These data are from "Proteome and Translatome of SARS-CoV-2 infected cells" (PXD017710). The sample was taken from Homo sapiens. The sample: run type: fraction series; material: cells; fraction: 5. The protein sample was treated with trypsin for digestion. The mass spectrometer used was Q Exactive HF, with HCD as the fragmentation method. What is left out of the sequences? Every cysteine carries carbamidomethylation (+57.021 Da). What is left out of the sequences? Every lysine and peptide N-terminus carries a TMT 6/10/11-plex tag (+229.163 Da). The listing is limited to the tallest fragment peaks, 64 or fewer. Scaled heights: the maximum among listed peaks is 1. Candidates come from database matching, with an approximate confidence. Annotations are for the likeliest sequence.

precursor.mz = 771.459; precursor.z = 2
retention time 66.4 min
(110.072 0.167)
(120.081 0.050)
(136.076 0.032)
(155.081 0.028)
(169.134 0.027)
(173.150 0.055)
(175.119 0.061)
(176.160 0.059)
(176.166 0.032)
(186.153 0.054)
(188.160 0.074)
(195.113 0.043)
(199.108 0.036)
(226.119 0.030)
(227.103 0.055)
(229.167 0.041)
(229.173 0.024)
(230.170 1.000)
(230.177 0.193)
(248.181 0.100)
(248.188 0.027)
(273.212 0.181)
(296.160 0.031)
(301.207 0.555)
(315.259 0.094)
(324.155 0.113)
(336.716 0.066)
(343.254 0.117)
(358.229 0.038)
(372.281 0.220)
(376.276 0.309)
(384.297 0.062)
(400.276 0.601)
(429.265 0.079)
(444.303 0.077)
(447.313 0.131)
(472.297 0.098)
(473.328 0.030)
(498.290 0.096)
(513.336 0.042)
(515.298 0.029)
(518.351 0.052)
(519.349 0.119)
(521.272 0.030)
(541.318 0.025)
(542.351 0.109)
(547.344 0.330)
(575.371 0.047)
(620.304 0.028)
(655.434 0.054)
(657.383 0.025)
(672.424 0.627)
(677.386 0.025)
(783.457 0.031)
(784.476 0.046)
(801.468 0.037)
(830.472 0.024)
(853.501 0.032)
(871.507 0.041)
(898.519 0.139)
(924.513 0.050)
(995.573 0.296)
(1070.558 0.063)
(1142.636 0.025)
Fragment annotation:
F immonium: 120.081
int. PG: 155.081
int. PP: 195.113
int. PE-CO: 199.108
int. PGA: 226.119
int. PE: 227.103
intact tag: 230.170
a1: 273.212
b1: 301.207
int. PPE: 324.155
y5 2+: 336.716
a2: 372.281
y1: 376.276
b2: 400.276
y2: 447.313
y8 2+: 498.290
y3: 518.351
a3: 519.349
b3: 547.344
y4: 575.371
y5: 672.424
y6-H2O: 783.457
y6: 801.468
y7: 898.519
y8: 995.573
y9: 1142.636
Plausible peptides:
1. AVFPPEPGAAK (99%)
Modifications: only the fixed ones
Elemental formula: C67[13C]8H118N14[15N]2O18
Calculated monoisotopic mass: 1540.9019 Da
Matched intensity: 70%
Cleavages seen: 10 of 10
Protein's organism: Homo sapiens
Precursor neutral mass: 1540.903 Da
Order not shown by the fragments: none